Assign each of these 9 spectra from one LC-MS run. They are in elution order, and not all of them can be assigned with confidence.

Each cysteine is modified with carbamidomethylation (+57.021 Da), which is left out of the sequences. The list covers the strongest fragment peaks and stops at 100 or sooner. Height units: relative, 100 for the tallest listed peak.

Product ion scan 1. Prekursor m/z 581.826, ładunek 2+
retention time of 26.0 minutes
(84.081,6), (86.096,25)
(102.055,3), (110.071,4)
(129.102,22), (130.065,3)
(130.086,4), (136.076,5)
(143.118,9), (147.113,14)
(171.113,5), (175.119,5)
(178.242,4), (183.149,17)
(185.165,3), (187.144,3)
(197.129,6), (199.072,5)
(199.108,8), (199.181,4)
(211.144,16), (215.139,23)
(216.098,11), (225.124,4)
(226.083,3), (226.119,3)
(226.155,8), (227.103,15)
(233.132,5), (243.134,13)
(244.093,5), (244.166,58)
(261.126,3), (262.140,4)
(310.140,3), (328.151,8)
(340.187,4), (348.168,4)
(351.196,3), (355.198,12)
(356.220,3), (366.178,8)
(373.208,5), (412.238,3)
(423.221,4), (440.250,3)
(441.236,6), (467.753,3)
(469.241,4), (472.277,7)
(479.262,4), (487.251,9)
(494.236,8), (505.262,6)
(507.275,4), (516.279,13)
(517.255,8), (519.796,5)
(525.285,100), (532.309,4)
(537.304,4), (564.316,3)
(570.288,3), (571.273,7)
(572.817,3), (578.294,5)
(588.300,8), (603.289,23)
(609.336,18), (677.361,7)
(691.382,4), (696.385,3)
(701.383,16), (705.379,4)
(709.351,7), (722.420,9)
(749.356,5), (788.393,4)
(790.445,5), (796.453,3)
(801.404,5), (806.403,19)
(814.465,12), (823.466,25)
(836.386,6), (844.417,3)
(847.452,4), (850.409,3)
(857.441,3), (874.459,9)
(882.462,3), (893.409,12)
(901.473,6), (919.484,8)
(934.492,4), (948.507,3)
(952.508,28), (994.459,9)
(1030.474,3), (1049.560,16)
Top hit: LPETIHVEPK, 99%
Ions assigned: {"y1": 147.113, "y2": 244.166, "y3": 373.208, "y4": 472.277, "y5": 609.336, "y6": 722.420, "y7": 823.466, "y7++": 412.238, "y8": 952.508, "y9": 1049.560, "y9++": 525.285, "b2": 211.144, "b3": 340.187, "b4": 441.236, "b6": 691.382, "b7": 790.445, "b8": 919.484, "y1-H2O": 129.102, "y1-NH3": 130.086, "y2-H2O": 226.155, "y3-H2O": 355.198, "y8-H2O": 934.492, "y8-H2O++": 467.753, "y9-H2O++": 516.279, "b4-H2O": 423.221, "b8-H2O": 901.473, "a2": 183.149, "p-H2O++": 572.817, "TI-CO internal": 187.144, "TI-H2O internal": 197.129, "PE-CO internal": 199.108, "TI internal": 215.139, "PE internal": 227.103, "PET-H2O internal": 310.140, "PET internal": 328.151, "HVE-H2O internal": 348.168, "HVE internal": 366.178, "IHVE internal": 479.262, "PETIH internal": 578.294, "PETIHV internal": 677.361, "Imm-K-NH3": 84.081, "Imm-L/I": 86.096, "Imm-E": 102.055, "Imm-H": 110.071}

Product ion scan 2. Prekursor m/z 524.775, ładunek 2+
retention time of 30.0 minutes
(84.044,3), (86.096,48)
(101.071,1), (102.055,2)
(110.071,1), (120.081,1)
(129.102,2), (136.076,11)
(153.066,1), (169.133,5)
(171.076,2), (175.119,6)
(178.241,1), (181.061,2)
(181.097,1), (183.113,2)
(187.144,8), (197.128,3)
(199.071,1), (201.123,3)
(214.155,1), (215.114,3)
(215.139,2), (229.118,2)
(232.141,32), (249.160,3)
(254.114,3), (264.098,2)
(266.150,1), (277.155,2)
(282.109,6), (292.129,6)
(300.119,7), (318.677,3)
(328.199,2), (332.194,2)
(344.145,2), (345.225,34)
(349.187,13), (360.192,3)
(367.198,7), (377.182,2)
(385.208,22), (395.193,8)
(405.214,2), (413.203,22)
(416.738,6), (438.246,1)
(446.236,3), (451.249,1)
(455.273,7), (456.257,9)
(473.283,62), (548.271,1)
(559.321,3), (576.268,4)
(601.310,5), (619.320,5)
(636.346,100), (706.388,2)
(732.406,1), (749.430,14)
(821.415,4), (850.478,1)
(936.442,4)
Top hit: ES[Dehydrated]TLYQIGR, 45%; or E[Dehydrated]STLYQIGR, 40%
The fragments leave the site open.
Ions assigned for the first candidate: {"y1": 175.119, "y2": 232.141, "y3": 345.225, "y4": 473.283, "y5": 636.346, "y5++": 318.677, "y6": 749.430, "y7": 850.478, "b2": 199.071, "b3": 300.119, "b4": 413.203, "b5": 576.268, "y2-NH3": 215.114, "y3-NH3": 328.199, "y4-H2O": 455.273, "y4-NH3": 456.257, "y5-NH3": 619.320, "y6-NH3": 732.406, "y7-H2O++": 416.738, "y8-H2O++": 451.249, "b2-H2O": 181.061, "b3-H2O": 282.109, "b4-H2O": 395.193, "a1": 102.055, "a2": 171.076, "a4": 385.208, "a5": 548.271, "TL-CO internal": 187.144, "TL-H2O internal": 197.128, "TL internal": 215.139, "LY-CO internal": 249.160, "LY internal": 277.155, "YQ internal": 292.129, "LYQ internal": 405.214, "Imm-E-H2O": 84.044, "Imm-L/I": 86.096, "Imm-Q": 101.071, "Imm-Y": 136.076}

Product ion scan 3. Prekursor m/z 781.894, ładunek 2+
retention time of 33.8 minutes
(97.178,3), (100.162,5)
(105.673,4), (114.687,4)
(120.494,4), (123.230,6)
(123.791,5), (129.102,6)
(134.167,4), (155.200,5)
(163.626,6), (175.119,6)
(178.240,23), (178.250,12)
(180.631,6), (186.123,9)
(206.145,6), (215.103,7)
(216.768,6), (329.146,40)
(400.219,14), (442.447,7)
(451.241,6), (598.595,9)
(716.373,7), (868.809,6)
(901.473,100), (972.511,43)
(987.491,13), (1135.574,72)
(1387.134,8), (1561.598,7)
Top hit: VDNVYAPQSE[Methyl]ASLR, 35%; or anything else, 65%
Ions assigned: {"y1": 175.119, "y8": 901.473, "y8++": 451.241, "y9": 972.511, "y10": 1135.574, "b2": 215.103, "b3": 329.146}

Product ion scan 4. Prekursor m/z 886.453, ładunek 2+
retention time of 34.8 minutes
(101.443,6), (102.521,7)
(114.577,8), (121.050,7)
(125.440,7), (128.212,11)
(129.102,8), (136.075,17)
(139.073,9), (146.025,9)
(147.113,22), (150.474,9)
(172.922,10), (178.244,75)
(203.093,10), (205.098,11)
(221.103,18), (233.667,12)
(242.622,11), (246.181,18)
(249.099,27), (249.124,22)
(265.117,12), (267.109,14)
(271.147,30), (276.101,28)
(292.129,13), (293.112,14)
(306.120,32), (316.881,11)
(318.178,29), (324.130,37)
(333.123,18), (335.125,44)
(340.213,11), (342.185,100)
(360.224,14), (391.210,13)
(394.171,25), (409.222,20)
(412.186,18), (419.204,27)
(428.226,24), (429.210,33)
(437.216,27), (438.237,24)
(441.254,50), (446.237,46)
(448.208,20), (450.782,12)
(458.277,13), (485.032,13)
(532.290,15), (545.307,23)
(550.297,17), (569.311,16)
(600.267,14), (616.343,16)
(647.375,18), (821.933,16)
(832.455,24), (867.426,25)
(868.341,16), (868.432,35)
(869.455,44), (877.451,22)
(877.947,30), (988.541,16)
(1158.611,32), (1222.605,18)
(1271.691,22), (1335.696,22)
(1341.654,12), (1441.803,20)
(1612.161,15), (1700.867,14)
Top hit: [Acetyl]-SHGILSM[Oxidation]GVGQSSLNVK, 90%
Ions assigned: {"y1": 147.113, "y2": 246.181, "y3": 360.224, "y6": 647.375, "y8": 832.455, "y10": 988.541, "y12": 1222.605, "y13": 1335.696, "y16++": 821.933, "b2": 267.109, "b3": 324.130, "b4": 437.216, "b5": 550.297, "y1-H2O": 129.102, "y12-CH4SO": 1158.611, "y13-CH4SO": 1271.691, "y15-CH4SO": 1441.803, "b2-H2O": 249.099, "b3-H2O": 306.120, "b4-H2O": 419.204, "b5-H2O": 532.290, "b8-H2O++": 412.186, "a4": 409.222, "p-H2O++": 877.451, "p-NH3++": 877.947}

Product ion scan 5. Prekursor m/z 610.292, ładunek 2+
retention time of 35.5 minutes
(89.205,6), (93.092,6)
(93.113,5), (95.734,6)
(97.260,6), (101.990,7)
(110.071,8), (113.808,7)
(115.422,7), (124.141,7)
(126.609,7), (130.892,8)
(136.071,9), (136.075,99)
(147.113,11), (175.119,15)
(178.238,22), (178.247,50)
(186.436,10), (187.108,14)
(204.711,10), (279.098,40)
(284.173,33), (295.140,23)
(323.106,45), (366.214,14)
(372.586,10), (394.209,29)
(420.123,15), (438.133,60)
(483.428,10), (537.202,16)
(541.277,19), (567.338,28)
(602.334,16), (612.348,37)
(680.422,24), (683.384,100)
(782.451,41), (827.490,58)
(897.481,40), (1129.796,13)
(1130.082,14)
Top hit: [Formyl]-MYDVATNLHK, 55%; or anything else, 45%
Ions assigned: {"y1": 147.113, "y2": 284.173, "y5": 612.348, "y6": 683.384, "y7": 782.451, "y8": 897.481, "b2": 323.106, "b3": 438.133, "b4": 537.202, "b3-H2O": 420.123, "YD internal": 279.098, "Imm-H": 110.071, "Imm-Y": 136.075}

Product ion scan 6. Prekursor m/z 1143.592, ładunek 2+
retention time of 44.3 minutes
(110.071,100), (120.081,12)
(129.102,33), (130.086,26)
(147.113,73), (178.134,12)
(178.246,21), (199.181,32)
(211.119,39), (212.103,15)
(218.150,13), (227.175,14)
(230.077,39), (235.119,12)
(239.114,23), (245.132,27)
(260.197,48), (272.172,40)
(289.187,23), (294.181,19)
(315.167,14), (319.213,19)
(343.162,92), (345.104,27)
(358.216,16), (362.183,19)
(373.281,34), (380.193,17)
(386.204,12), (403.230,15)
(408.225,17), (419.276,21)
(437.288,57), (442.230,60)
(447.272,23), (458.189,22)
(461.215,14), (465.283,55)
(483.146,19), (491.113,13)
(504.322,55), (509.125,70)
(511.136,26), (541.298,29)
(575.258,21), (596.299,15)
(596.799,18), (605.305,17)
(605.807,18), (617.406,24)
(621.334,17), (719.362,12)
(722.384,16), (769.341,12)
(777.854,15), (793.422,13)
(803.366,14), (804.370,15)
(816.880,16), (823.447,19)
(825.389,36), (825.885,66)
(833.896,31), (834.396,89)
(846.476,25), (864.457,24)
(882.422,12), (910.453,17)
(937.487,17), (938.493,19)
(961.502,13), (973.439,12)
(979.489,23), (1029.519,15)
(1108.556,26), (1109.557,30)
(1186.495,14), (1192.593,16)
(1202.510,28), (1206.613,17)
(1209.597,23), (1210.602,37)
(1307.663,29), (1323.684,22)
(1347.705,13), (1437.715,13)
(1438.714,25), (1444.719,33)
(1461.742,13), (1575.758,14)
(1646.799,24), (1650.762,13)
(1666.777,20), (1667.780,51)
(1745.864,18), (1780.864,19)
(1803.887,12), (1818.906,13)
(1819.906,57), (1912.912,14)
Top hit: NDIVVVAMHTNIDAATGGVNFK, 90%
Ions assigned: {"y1": 147.113, "y2": 294.181, "y3": 408.225, "y6": 621.334, "y7": 722.384, "y8": 793.422, "y9": 864.457, "y12": 1206.613, "y14": 1444.719, "y15": 1575.758, "y16": 1646.799, "y17": 1745.864, "b2": 230.077, "b3": 343.162, "b4": 442.230, "b5": 541.298, "y1-H2O": 129.102, "y1-NH3": 130.086, "a3": 315.167, "Imm-H": 110.071, "Imm-F": 120.081}

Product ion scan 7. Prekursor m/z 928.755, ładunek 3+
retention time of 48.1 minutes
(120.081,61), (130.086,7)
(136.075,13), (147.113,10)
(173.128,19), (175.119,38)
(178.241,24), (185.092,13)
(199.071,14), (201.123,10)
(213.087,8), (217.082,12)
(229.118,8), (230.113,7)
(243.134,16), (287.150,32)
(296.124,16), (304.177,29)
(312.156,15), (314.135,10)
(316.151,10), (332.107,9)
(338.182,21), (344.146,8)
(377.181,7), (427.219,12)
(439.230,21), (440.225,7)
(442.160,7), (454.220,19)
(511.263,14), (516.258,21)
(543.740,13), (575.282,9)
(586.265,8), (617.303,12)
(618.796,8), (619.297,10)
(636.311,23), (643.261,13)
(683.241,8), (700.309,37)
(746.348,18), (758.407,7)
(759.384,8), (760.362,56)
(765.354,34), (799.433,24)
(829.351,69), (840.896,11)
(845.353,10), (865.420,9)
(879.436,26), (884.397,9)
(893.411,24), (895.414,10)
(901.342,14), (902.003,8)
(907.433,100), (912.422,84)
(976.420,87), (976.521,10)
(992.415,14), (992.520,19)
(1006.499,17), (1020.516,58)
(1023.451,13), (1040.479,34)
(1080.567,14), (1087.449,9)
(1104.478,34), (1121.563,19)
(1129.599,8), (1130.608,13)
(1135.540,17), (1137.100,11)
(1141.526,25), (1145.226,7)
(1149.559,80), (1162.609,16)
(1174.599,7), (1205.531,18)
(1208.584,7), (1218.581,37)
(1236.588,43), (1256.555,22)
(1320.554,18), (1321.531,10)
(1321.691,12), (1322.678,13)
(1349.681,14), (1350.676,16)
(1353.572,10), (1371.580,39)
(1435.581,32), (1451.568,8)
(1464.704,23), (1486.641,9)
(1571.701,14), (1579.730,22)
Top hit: FRPDTE[Methyl]FLESLDDTQFENM[Oxidation]TYR, 90%
Ions assigned: {"y1": 175.119, "y2": 338.182, "y3": 439.230, "y4": 586.265, "y5": 700.309, "y6": 829.351, "y7": 976.420, "y8": 1104.478, "y9": 1205.531, "y10": 1320.554, "y11": 1435.581, "b2": 304.177, "b4": 516.258, "b5": 617.303, "b6": 760.362, "b7": 907.433, "b7++": 454.220, "b8": 1020.516, "b9": 1149.559, "b9++": 575.282, "b10": 1236.588, "b10++": 618.796, "b11": 1349.681, "b12": 1464.704, "b13": 1579.730, "b14++": 840.896, "y5-CH4SO": 636.311, "y6-CH4SO": 765.354, "y7-CH4SO": 912.422, "y8-CH4SO": 1040.479, "y8-NH3": 1087.449, "y8-H2O++": 543.740, "y9-CH4SO": 1141.526, "y10-CH4SO": 1256.555, "y11-CH4SO": 1371.580, "y13-CH4SO": 1571.701, "b2-NH3": 287.150, "b10-H2O": 1218.581, "a7": 879.436, "a8": 992.520, "a9": 1121.563, "SL-CO internal": 173.128, "PD-CO internal": 185.092, "DT-H2O internal": 199.071, "SL internal": 201.123, "PD internal": 213.087, "DT internal": 217.082, "LD internal": 229.118, "TQ internal": 230.113, "LE internal": 243.134, "PDT-H2O internal": 296.124, "PDT internal": 314.135, "SLD internal": 316.151, "DDT internal": 332.107, "LDD internal": 344.146, "TQF internal": 377.181, "Imm-F": 120.081, "Imm-Y": 136.075, "b10++ isotope": 619.297, "b11 isotope": 1350.676}

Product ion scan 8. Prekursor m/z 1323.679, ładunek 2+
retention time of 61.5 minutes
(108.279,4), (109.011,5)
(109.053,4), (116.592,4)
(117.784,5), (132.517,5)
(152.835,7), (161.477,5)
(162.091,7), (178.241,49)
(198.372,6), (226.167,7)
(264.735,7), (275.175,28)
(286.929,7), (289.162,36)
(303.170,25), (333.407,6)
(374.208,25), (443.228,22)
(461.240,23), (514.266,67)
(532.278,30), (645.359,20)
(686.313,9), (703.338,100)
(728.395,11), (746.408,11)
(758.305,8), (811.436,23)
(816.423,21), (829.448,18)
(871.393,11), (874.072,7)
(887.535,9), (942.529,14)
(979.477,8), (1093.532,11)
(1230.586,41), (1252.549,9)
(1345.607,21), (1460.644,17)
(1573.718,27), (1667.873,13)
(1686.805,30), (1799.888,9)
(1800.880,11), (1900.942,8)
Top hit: [Delta:H(2)C(2)]-IYASALTTILLDDHNYIPTTDNR, 90%
Ions assigned: {"y2": 289.162, "y6": 703.338, "y7": 816.423, "y8": 979.477, "y9": 1093.532, "y10": 1230.586, "y11": 1345.607, "y12": 1460.644, "y13": 1573.718, "y14": 1686.805, "y15": 1799.888, "y16": 1900.942, "b2": 303.170, "b3": 374.208, "b4": 461.240, "b5": 532.278, "b6": 645.359, "b7": 746.408, "b15": 1667.873, "y6-NH3": 686.313, "b4-H2O": 443.228, "b5-H2O": 514.266, "b7-H2O": 728.395, "b8-H2O": 829.448, "b9-H2O": 942.529, "a2": 275.175, "y15 isotope": 1800.880}

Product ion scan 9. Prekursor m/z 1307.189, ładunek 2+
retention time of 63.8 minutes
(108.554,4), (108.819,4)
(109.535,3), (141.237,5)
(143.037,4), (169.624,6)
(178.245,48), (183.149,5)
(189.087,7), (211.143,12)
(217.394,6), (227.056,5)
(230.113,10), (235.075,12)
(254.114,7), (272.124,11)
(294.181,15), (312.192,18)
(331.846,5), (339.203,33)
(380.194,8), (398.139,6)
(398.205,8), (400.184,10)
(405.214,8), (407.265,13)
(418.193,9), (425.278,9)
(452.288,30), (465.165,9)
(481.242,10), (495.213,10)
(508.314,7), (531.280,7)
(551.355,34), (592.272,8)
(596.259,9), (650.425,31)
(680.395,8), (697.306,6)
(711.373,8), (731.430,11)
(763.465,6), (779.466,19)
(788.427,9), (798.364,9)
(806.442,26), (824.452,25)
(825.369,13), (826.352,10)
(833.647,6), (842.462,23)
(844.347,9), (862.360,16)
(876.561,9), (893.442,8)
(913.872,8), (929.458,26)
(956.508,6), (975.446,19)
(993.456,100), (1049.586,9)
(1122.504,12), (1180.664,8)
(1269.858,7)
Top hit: STTQPLTLPLQLVVEPAAGTTM[Oxidation]SEL, 90%
Ions assigned: {"y4": 495.213, "y5": 596.259, "y6": 697.306, "y8": 825.369, "y10": 993.456, "y11": 1122.504, "b2": 189.087, "b4": 418.193, "b8": 842.462, "b11": 1180.664, "y10-CH4SO": 929.458, "y10-H2O": 975.446, "b3-H2O": 272.124, "b4-H2O": 400.184, "b7-H2O": 711.373, "b8-H2O": 824.452, "AGT internal": 230.113, "PLT-H2O internal": 294.181, "PLT internal": 312.192, "QPL internal": 339.203, "PAAGT internal": 398.205, "PLTL internal": 425.278, "LPLQ internal": 452.288, "TM[Oxidation]SE internal": 465.165, "PLQLV internal": 551.355, "PLQLVV internal": 650.425}

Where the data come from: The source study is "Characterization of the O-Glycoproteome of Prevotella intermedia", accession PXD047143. Organism: Prevotella intermedia ATCC 25611 = DSM 20706. The sample: strain: ATCC 25611. Proteins were digested with trypsin. For these measurements the instrument was Orbitrap Fusion Lumos and fragmentation was done by HCD.